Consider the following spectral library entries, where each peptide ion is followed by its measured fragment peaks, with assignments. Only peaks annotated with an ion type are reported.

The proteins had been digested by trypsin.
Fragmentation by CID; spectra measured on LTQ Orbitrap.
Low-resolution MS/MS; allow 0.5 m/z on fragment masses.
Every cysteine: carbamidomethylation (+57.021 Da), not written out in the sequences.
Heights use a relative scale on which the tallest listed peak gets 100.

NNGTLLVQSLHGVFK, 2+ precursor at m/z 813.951
294.28 13 y2
450.39 27 y4
482.24 10 b5-H2O
564.39 7 y10²⁺
587.48 32 y5
595.49 19 b6-H2O
667.40 9 b13²⁺
671.51 10 y12²⁺
694.54 20 b7-H2O
699.94 25 y13²⁺
712.28 8 b7
741.05 8 b14²⁺
757.11 9 y14²⁺
769.51 6 y7-H2O
787.61 37 y7
788.51 19 y7 isotope
805.25 59 precursor-H2O²⁺
840.45 9 b8
915.54 62 y8
927.43 6 b9
996.69 7 y9-H2O
1014.67 100 y9
1015.60 20 y9 isotope
1127.64 66 y10
1128.68 15 y10 isotope
1177.52 38 b11
1240.58 30 y11
1333.57 48 b13
1334.56 16 b13 isotope
1341.97 10 y12
1480.59 22 b14
1481.54 10 b14 isotope
Certainty: 99%